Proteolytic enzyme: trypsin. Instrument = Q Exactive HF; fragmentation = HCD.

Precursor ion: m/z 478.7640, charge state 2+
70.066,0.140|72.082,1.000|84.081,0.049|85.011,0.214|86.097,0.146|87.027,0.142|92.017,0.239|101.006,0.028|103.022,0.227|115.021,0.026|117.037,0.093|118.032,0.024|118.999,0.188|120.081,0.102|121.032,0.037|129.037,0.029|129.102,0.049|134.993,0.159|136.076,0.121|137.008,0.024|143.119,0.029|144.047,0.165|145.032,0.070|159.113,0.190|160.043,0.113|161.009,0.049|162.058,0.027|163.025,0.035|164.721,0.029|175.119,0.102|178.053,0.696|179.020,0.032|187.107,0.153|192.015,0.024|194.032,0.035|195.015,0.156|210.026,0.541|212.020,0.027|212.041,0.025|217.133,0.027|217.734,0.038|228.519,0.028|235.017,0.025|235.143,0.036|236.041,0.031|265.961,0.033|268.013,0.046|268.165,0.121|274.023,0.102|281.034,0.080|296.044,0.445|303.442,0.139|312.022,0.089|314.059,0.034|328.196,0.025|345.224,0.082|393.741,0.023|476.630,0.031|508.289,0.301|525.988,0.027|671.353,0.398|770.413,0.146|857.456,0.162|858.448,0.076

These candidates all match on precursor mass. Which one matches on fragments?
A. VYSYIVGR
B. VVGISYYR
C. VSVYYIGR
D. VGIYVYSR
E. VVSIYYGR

VSVYYIGR, option C. In terms of matched b and y ions, the counts are 2 for A, 2 for B, 7 for C, 2 for D and 3 for E.

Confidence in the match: almost certain
Fragment annotation: 72.082 V immonium; 671.353 y5; 508.289 y4; 159.113 a2; 857.456 y7; 187.107 b2; 770.413 y6; 86.097 L/I immonium; 136.076 Y immonium; 268.165 b3-H2O; 175.119 y1; 345.224 y3; 328.196 y3-NH3